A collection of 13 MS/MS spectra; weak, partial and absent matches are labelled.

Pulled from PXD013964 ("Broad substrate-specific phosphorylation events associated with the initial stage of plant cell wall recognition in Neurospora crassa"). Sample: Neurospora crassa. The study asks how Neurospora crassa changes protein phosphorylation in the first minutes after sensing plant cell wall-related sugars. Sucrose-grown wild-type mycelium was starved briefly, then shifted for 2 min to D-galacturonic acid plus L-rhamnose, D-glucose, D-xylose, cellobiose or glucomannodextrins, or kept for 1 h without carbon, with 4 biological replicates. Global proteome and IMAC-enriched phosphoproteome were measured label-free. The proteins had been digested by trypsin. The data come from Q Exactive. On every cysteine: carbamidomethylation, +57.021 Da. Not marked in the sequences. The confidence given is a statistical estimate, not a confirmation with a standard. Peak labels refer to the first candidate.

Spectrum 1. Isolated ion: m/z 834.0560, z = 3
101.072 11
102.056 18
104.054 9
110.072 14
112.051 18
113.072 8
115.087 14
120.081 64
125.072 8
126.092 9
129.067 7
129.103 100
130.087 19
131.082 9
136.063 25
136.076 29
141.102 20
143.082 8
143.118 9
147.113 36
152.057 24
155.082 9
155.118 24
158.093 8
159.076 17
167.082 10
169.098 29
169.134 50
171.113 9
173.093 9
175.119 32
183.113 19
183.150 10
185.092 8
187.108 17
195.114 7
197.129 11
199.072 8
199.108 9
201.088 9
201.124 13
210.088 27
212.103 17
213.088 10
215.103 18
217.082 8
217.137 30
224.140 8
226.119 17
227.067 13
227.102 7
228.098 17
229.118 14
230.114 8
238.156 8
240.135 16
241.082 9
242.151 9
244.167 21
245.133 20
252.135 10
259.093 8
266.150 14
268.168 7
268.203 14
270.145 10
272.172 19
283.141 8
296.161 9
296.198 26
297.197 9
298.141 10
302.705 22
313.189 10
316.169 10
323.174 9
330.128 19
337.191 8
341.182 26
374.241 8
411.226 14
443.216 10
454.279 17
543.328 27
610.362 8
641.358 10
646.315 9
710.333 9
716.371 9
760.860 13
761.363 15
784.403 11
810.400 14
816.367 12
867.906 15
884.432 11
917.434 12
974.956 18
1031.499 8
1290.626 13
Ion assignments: 147.11 [y1] | 374.24 [y4] | 244.17 [y5(2+)] | 1290.63 [y13] | 710.33 [y14(2+)] | 760.86 [y15(2+)] | 810.40 [y16(2+)] | 867.91 [y17(2+)] | 917.43 [y18(2+)] | 974.96 [y19(2+)] | 1031.50 [y20(2+)] | 159.08 [b2] | 129.10 [y1-H2O] | 130.09 [y1-NH3] | 228.10 [b3-H3PO4] | 341.18 [b4-H3PO4] | 131.08 [a2] | 102.06 [imm(E)] | 761.36 [y15(2+)+i]
Call: ASS[+79.9663]LLDVDVTEGGDKDDESLAGVK - 80% or AS[+79.9663]SLLDVDVTEGGDKDDESLAGVK - 10%
Source protein: phosphatidylinositol-3,4,5-trisphosphate 3-phosphatase (NCU06969, Q7SAI0) | Precursor neutral mass: 2499.146 Da

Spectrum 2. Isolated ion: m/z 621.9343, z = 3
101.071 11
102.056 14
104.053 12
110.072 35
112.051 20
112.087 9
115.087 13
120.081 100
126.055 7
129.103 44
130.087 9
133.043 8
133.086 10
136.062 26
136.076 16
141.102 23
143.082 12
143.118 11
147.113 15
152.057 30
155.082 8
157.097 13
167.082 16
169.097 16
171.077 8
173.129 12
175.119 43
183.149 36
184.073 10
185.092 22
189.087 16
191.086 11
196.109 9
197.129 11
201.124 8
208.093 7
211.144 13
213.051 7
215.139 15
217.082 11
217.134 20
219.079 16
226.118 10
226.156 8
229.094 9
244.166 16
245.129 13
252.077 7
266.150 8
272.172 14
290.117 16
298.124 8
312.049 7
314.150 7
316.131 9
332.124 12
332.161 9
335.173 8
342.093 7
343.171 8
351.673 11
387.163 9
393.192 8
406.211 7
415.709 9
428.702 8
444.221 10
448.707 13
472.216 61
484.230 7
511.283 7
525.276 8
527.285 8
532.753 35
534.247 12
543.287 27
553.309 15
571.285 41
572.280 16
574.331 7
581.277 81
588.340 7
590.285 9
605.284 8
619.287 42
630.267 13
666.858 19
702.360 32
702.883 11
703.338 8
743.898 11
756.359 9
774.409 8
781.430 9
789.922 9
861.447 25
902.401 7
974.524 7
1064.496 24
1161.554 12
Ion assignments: 175.12 [y1] | 393.19 [y3] | 619.29 [y5] | 630.27 [y11(2+)] | 245.13 [b2] | 332.16 [b3] | 605.28 [b6] | 448.71 [y8-H3PO4(2+)] | 484.23 [y9-H3PO4(2+)] | 1064.50 [y10-H3PO4] | 532.75 [y10-H3PO4(2+)] | 1161.55 [y11-H3PO4] | 581.28 [y11-H3PO4(2+)] | 314.15 [b3-H2O] | 217.13 [a2] | 266.15 [internal APP] | 290.12 [internal SMA] | 298.12 [internal PSM-H2O] | 316.13 [internal PSM] | 102.06 [imm(E)] | 104.05 [imm(M)] | 110.07 [imm(H)] | 112.09 [imm(R-NH3)] | 120.08 [imm(F)]
Call: FPSMAAPPAS[+79.9663]AHPEMSR - 99%
Calculated mass: 1862.7845 Da | Bonds covered: 6 of 16 | Source protein: non-specific serine/threonine protein kinase (pod-6, V5IQR8) | Precursor neutral mass: 1862.781 Da

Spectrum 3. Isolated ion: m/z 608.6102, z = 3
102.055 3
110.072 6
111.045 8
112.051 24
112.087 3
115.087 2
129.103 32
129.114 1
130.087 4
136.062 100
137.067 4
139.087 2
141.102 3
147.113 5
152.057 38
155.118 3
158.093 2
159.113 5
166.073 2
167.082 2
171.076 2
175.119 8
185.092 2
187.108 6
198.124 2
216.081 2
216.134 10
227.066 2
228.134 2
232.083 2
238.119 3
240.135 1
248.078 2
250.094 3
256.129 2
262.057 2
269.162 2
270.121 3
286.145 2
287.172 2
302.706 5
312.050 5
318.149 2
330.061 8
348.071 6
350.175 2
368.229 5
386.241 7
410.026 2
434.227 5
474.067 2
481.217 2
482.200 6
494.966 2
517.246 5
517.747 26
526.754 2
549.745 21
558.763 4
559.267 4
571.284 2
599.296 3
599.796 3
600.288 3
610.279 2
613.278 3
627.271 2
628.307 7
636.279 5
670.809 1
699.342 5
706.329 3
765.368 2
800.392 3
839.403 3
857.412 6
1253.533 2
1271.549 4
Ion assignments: 147.11 [y1] | 434.23 [y4] | 571.28 [y5] | 286.15 [y5(2+)] | 628.31 [y6] | 699.34 [y7] | 350.18 [y7(2+)] | 800.39 [y8] | 857.41 [y9] | 187.11 [b2] | 386.24 [b4] | 1253.53 [b13] | 627.27 [b13(2+)] | 129.10 [y1-H2O] | 130.09 [y1-NH3] | 839.40 [y9-H2O] | 670.81 [y14-H3PO4(2+)] | 706.33 [y15-H3PO4(2+)] | 368.23 [b4-H2O] | 159.11 [a2] | 102.06 [imm(E)] | 110.07 [imm(H)]
Call: VSKAPS[+79.9663]TSEGTAGHGTEK - 45% or VSKAPSTS[+79.9663]EGTAGHGTEK - 30% or VSKAPST[+79.9663]SEGTAGHGTEK - 25%
Source protein: AMP-activated protein kinase glycogen-binding domain-containing protein (NCU03870, V5IM39) | Precursor neutral mass: 1822.809 Da

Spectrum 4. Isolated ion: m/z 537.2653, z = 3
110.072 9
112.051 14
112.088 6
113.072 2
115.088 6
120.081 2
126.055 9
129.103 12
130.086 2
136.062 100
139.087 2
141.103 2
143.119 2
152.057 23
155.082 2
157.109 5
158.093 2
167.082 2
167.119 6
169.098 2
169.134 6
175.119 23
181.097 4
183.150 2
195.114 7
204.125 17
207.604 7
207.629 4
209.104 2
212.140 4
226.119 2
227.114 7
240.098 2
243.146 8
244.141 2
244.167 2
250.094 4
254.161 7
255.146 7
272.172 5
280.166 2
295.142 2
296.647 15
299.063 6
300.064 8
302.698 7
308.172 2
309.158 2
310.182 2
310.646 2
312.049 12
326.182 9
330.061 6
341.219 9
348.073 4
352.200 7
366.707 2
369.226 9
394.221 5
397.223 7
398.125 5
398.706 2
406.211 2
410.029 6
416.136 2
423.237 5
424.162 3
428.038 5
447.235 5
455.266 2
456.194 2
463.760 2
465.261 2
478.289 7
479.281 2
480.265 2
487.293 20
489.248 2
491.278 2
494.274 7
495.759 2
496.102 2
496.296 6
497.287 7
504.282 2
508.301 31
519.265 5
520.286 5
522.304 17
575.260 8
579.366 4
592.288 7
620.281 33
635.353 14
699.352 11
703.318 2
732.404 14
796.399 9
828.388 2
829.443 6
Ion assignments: 244.17 [y2] | 341.22 [y3] | 455.27 [y5] | 699.35 [y7] | 796.40 [y8] | 398.71 [y8(2+)] | 447.24 [y9(2+)] | 495.76 [y10(2+)] | 243.15 [b2] | 424.16 [b3] | 620.28 [b5] | 310.65 [b5(2+)] | 129.10 [y1-H2O] | 130.09 [y1-NH3] | 635.35 [y7-CH4SO] | 732.40 [y8-CH4SO] | 366.71 [y8-CH4SO(2+)] | 463.76 [y10-CH4SO(2+)] | 226.12 [b2-NH3] | 113.07 [b2-H2O(2+)] | 326.18 [b3-H3PO4] | 423.24 [b4-H3PO4] | 522.30 [b5-H3PO4] | 310.18 [b6-H3PO4(2+)] | 592.29 [a5]
Call: KNT[+79.9663]PVPPPPM[+15.9949]GGPPK - 99%
Calculated mass: 1608.7735 Da | Bonds covered: 9 of 14 | Source protein: Golgi reassembly stacking protein (NCU09217, Q1K6C8) | Precursor neutral mass: 1608.774 Da

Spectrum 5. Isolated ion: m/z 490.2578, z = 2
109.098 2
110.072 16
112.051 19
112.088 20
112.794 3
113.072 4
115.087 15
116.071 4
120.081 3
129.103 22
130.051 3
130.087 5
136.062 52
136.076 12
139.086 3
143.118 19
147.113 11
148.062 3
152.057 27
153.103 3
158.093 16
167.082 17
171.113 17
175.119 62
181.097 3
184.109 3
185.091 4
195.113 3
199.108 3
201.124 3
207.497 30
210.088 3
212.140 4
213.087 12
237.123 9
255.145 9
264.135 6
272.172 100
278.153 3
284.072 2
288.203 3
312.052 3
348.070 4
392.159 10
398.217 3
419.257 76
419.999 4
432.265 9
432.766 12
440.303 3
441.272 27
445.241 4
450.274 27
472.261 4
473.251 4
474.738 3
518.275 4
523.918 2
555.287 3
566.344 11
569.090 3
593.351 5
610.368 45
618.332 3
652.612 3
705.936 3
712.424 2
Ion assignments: 175.12 [y1] | 272.17 [y2] | 171.11 [b2] | 440.30 [b4] | 158.09 [y1-NH3] | 255.15 [y2-NH3] | 153.10 [b2-H2O] | 212.14 [b4-NH3(2+)] | 610.37 [b6-H3PO4] | 143.12 [a2] | 441.27 [prec-H3PO4(2+)] | 112.09 [imm(R-NH3)]
Call: VALRTS[+79.9663]PR - 90%
Calculated mass: 978.5012 Da | Bonds covered: 4 of 7 | Source protein: Replication factor C subunit 1 (NCU06767, Q7SCC0) | Precursor neutral mass: 978.501 Da

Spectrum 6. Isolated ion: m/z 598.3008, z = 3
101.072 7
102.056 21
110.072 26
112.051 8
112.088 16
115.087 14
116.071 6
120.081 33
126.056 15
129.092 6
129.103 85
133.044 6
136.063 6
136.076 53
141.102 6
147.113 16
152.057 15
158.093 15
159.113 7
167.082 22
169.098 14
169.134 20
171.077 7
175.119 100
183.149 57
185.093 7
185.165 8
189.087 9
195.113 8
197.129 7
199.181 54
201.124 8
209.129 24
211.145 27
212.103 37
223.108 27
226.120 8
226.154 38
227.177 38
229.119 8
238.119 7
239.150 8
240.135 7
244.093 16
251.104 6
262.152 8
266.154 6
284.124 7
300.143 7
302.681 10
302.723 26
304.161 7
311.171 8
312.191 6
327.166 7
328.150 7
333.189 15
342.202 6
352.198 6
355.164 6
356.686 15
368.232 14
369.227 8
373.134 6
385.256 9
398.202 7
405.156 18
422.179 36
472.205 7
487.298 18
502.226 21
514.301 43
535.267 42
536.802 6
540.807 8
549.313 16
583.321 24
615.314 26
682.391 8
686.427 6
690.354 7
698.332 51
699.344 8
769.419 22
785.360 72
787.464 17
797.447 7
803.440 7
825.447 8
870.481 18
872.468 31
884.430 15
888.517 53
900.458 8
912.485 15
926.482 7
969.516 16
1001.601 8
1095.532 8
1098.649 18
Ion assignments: 175.12 [y1] | 304.16 [y2] | 209.13 [y3(2+)] | 514.30 [y4] | 502.23 [b4] | 615.31 [b5] | 356.69 [b6(2+)] | 825.45 [b7] | 926.48 [b8] | 158.09 [y1-NH3] | 583.32 [y5-H3PO4] | 682.39 [y6-H3PO4] | 769.42 [y7-H3PO4] | 870.48 [y8-H3PO4] | 540.81 [y10-H3PO4(2+)] | 189.09 [a2] | 797.45 [a7] | 102.06 [imm(E)] | 112.09 [imm(R-NH3)]
Call: SEERIPLTSVS[+79.9663]PIER - 95%
Calculated mass: 1791.8768 Da | Bonds covered: 9 of 14 | Source protein: pH-response regulator protein palI/prr-5 (prr-5, Q7SFN5) | Precursor neutral mass: 1791.881 Da
Probable co-eluting peptide: ILVENEPNVSYICSR [z=3] - 227.18 [b2] | 262.15 [y2] | 422.18 [y3] | 535.27 [y4] | 698.33 [y5] | 785.36 [y6] | 884.43 [y7] | 1095.53 [y9]

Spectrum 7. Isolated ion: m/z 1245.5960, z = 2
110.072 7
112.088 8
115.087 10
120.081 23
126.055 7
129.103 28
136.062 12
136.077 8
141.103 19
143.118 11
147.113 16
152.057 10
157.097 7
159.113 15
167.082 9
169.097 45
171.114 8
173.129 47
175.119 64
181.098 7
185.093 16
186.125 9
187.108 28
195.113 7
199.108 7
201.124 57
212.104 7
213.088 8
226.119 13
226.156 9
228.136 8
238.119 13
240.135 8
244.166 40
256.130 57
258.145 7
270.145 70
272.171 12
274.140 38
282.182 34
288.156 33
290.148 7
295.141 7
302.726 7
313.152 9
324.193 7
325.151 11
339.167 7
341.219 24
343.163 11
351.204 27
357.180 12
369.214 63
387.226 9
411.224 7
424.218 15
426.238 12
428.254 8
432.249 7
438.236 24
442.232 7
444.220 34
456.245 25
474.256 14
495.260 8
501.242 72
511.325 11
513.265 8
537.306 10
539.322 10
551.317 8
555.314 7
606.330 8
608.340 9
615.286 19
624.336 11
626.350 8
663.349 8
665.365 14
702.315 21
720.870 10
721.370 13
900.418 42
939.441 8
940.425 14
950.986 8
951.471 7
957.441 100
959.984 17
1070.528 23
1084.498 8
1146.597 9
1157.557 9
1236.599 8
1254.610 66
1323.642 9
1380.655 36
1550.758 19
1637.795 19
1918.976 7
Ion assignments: 175.12 [y1] | 290.15 [y2] | 444.22 [y4] | 501.24 [y5] | 615.29 [y6] | 702.32 [y7] | 900.42 [y9] | 957.44 [y10] | 1070.53 [y11] | 1157.56 [y12] | 1254.61 [y13] | 201.12 [b2] | 288.16 [b3] | 387.23 [b4] | 474.26 [b5] | 1236.60 [b13] | 1323.64 [y14-H3PO4] | 1380.66 [y15-H3PO4] | 1550.76 [y17-H3PO4] | 1637.80 [y18-H3PO4] | 1918.98 [y21-H3PO4] | 959.98 [y21-H3PO4(2+)] | 270.15 [b3-H2O] | 369.21 [b4-H2O] | 456.25 [b5-H2O] | 624.34 [b7-H2O] | 173.13 [a2] | 141.10 [internal PA-CO] | 143.12 [internal GL-CO] | 157.10 [internal SP-CO] | 159.11 [internal SV-CO] | 167.08 [internal SP-H2O] | 169.10 [internal PA] | 171.11 [internal GL] | 181.10 [internal PT-H2O] | 185.09 [internal SP] | 187.11 [internal SV] | 199.11 [internal PT] | 212.10 [internal GPG] | 228.14 [internal GLG] | 238.12 [internal SPA-H2O] | 240.14 [internal LSG-H2O] | 256.13 [internal SPA] | 258.15 [internal LSG] | 274.14 [internal SVS] | 282.18 [internal PAL] | 343.16 [internal GPTS] | 426.24 [internal PALSG] | 539.32 [internal PALSGL] | 112.09 [imm(R-NH3)]
Call: SISVSPALSGLGS[+79.9663]PSLGPTSNGPGDR - 99%
Calculated mass: 2489.1799 Da | Bonds covered: 15 of 25 | Source protein: E3 ubiquitin-protein ligase UBR1-like winged-helix domain-containing protein (NCU02609, V5IP88) | Precursor neutral mass: 2489.177 Da

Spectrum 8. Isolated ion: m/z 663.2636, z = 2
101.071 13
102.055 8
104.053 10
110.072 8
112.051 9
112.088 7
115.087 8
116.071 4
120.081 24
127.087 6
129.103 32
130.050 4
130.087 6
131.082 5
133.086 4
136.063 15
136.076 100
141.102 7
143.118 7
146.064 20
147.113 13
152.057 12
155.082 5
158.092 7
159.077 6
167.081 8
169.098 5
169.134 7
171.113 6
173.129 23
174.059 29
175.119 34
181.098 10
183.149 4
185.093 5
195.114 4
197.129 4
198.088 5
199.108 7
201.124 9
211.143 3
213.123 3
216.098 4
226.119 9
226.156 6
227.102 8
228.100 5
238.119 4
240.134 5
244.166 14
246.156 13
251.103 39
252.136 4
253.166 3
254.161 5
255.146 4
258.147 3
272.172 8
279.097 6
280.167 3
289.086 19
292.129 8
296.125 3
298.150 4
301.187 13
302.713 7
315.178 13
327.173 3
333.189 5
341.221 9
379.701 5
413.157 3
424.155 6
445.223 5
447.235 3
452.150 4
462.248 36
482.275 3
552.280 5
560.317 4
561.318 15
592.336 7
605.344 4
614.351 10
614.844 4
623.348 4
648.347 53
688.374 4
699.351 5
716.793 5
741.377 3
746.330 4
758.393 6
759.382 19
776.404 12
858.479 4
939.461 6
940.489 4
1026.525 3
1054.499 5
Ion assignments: 175.12 [y1] | 246.16 [y2] | 413.16 [y3] | 746.33 [y6] | 174.06 [b1] | 289.09 [b2] | 452.15 [b3] | 158.09 [y1-NH3] | 315.18 [y3-H3PO4] | 462.25 [y4-H3PO4] | 561.32 [y5-H3PO4] | 648.35 [y6-H3PO4] | 776.40 [y7-H3PO4] | 939.46 [y8-H3PO4] | 1054.50 [y9-H3PO4] | 146.06 [a1] | 424.16 [a3] | 198.09 [internal QS-H2O] | 216.10 [internal QS] | 251.10 [internal DY-CO] | 279.10 [internal DY] | 292.13 [internal YQ] | 101.07 [imm(Q)] | 104.05 [imm(M)] | 112.09 [imm(R-NH3)] | 120.08 [imm(F)] | 136.08 [imm(Y)]
Call: [+42.0106]-MDYQSVFS[+79.9663]AR - 99%
Calculated mass: 1324.5159 Da | Bonds covered: 7 of 9 | Source protein: DNA replication licensing factor MCM5 (NCU01171, Q1K862) | Precursor neutral mass: 1324.513 Da

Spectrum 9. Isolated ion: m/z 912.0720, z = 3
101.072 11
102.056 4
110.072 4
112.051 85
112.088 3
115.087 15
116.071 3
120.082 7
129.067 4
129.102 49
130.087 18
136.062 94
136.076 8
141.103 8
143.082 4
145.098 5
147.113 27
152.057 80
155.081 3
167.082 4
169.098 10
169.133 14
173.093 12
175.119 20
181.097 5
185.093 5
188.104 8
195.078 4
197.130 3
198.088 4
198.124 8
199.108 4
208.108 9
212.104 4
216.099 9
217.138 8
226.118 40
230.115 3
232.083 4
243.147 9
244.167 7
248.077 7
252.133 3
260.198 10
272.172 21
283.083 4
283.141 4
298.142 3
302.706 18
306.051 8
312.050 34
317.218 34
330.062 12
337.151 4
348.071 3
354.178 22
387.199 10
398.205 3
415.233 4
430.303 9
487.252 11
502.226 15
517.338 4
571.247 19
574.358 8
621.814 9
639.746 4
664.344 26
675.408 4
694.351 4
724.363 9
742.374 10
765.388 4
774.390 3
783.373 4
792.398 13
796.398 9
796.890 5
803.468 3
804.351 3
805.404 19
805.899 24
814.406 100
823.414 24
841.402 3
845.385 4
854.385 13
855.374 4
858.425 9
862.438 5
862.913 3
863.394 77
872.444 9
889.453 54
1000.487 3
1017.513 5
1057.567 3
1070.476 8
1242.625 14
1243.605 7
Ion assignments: 175.12 [y1] | 664.34 [y5] | 792.40 [y6] | 889.45 [y7] | 1017.51 [y8] | 1242.63 [y10] | 621.81 [y10(2+)] | 216.10 [b2] | 1070.48 [b11] | 774.39 [y6-H2O] | 1000.49 [y8-NH3] | 198.09 [b2-H2O] | 188.10 [a2] | 101.07 [imm(Q)] | 110.07 [imm(H)] | 112.09 [imm(R-NH3)] | 120.08 [imm(F)] | 136.08 [imm(Y)]
Call: NTPSHTGNGFGSS[+79.9663]PAPQQPQPTQYR - 55% or NTPSHTGNGFGS[+79.9663]SPAPQQPQPTQYR - 25%
Source protein: tRNA-splicing endonuclease (NCU02036, Q1K916) | Precursor neutral mass: 2733.194 Da

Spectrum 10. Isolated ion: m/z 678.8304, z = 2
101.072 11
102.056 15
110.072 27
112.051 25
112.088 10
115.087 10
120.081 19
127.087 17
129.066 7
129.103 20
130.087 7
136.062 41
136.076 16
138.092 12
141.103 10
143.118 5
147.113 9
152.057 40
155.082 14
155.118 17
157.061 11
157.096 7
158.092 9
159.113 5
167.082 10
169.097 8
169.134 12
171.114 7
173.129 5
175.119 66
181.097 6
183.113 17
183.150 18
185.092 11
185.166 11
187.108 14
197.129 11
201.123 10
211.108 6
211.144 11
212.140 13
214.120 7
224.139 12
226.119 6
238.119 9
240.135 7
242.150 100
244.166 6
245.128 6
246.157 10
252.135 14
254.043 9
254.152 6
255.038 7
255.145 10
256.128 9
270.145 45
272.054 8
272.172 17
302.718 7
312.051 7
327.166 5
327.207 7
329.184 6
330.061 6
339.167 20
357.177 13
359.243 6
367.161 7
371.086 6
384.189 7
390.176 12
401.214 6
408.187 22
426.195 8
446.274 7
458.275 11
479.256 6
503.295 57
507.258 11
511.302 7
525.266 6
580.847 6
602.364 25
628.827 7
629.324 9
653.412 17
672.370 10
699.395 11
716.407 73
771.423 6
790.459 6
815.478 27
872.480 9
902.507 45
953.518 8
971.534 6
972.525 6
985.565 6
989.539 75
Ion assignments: 175.12 [y1] | 246.16 [y2] | 359.24 [y3] | 446.27 [y4] | 503.30 [y5] | 602.36 [y6] | 716.41 [y7] | 815.48 [y8] | 902.51 [y9] | 989.54 [y10] | 255.04 [b2] | 158.09 [y1-NH3] | 971.53 [y10-H2O] | 157.06 [b2-H3PO4] | 270.15 [b3-H3PO4] | 357.18 [b4-H3PO4] | 329.18 [internal GSLA] | 112.09 [imm(R-NH3)]
Call: SS[+79.9663]ISSVNVGSLAR - 65% or S[+79.9663]SISSVNVGSLAR - 30%
Source protein: histidine kinase (nik-2, V5IR18) | Precursor neutral mass: 1355.646 Da

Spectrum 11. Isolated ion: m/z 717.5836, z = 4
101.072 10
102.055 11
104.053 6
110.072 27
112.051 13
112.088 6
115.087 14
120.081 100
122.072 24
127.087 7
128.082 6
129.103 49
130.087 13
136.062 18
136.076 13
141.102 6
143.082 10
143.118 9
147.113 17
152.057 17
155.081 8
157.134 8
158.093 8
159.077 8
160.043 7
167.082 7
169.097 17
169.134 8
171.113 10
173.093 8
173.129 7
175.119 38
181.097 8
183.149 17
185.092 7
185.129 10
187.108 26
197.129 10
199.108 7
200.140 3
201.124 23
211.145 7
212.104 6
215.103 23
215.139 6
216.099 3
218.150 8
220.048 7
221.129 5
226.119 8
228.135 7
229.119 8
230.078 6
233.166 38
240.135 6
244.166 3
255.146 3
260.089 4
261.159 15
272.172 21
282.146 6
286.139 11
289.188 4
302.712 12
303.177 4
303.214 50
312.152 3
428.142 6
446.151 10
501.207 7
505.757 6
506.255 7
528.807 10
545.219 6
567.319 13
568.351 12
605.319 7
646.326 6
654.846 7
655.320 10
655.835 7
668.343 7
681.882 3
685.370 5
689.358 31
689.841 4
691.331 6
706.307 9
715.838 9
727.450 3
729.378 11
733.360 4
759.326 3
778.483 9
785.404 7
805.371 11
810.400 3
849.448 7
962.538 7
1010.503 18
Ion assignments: 175.12 [y1] | 303.21 [y2] | 169.10 [y4(3+)] | 689.36 [y6] | 1010.50 [y9] | 505.76 [y9(2+)] | 655.32 [y12(2+)] | 261.16 [b2] | 706.31 [b7] | 805.37 [b8] | 158.09 [y1-NH3] | 646.33 [y12-H2O(2+)] | 689.84 [y13-H3PO4(2+)] | 733.36 [y14-H3PO4(2+)] | 233.17 [a2] | 260.09 [internal SGD] | 286.14 [internal ADV] | 110.07 [imm(H)] | 112.09 [imm(R-NH3)] | 120.08 [imm(F)] | 506.26 [y9(2+)+i]
Call: IFSGDADVVDLTASS[+79.9663]PTTPSHPSSDKR - 70% or IFSGDADVVDLTASSPTT[+79.9663]PSHPSSDKR - 10% or IFSGDADVVDLTASSPT[+79.9663]TPSHPSSDKR - 5%
Source protein: SNF2 family helicase/ATPase (NCU04786, Q7S6P9) | Precursor neutral mass: 2866.305 Da

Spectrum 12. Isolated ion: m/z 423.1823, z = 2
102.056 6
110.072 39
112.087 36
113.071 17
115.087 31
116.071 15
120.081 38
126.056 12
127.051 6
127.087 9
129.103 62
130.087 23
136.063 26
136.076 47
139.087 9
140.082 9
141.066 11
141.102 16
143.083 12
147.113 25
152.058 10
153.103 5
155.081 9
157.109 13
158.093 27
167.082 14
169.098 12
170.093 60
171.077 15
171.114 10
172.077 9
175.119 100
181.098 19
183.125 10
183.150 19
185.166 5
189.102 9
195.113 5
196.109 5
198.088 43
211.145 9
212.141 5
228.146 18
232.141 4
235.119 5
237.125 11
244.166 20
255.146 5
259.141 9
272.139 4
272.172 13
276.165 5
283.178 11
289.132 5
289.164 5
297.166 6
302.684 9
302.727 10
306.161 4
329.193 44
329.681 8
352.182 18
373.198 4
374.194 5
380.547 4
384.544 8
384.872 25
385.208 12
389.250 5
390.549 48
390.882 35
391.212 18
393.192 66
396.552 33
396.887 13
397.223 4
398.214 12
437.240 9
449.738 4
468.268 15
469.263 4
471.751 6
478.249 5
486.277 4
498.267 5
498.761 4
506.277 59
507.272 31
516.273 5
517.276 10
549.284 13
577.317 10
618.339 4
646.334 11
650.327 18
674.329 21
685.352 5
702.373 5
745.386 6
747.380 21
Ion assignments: 175.12 [y1] | 306.16 [y2] | 393.19 [y3] | 506.28 [y4] | 577.32 [y5] | 289.16 [y5(2+)] | 157.11 [y1-H2O] | 158.09 [y1-NH3] | 289.13 [y2-NH3] | 646.33 [y6-H3PO4] | 171.08 [b2-H3PO4] | 374.19 [prec-H3PO4(2+)] | 112.09 [imm(R-NH3)]
Call: TS[+79.9663]ALSMR - 85% or T[+79.9663]SALSMR - 10%
Calculated mass: 844.3514 Da | Bonds covered: 5 of 6 | Source protein: Autophagy-related protein 29 (NCU02024, Q7SF40) | Precursor neutral mass: 844.350 Da

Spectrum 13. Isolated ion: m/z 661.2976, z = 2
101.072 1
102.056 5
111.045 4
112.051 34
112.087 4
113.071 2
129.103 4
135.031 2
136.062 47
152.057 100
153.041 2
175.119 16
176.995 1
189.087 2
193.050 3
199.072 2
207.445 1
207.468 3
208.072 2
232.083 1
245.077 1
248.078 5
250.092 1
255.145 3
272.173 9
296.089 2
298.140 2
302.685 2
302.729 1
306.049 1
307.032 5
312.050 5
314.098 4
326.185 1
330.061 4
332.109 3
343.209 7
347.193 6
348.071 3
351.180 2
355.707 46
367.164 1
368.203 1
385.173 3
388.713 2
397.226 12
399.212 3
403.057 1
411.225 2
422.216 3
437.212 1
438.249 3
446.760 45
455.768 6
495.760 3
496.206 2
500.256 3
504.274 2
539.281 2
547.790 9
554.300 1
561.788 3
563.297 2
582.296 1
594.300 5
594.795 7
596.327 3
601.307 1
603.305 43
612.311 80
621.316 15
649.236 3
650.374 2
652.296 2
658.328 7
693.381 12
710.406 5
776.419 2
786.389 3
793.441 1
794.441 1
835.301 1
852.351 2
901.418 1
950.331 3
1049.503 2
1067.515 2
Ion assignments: 175.12 [y1] | 272.17 [y2] | 343.21 [y3] | 710.41 [y6] | 355.71 [y6(2+)] | 332.11 [b3] | 255.15 [y2-NH3] | 326.19 [y3-NH3] | 596.33 [y5-NH3] | 693.38 [y6-NH3] | 347.19 [y6-NH3(2+)] | 793.44 [y7-H3PO4] | 397.23 [y7-H3PO4(2+)] | 437.21 [y7-H2O(2+)] | 446.76 [y8-H3PO4(2+)] | 504.27 [y9-H3PO4(2+)] | 547.79 [y10-H3PO4(2+)] | 199.07 [b2-H2O] | 314.10 [b3-H2O] | 1049.50 [b10-H3PO4] | 102.06 [a1] | 189.09 [a2] | 612.31 [prec-H3PO4(2+)] | 652.30 [prec-H2O(2+)] | 368.20 [internal PNR] | 112.09 [imm(R-NH3)] | 794.44 [y7-H3PO4+i]
Call: ESDVT[+79.9663]PNRAPR - 99%
Calculated mass: 1320.5823 Da | Bonds covered: 5 of 10 | Source protein: Rho termination factor N-terminal domain-containing protein (NCU04232, Q1K7K0) | Precursor neutral mass: 1320.581 Da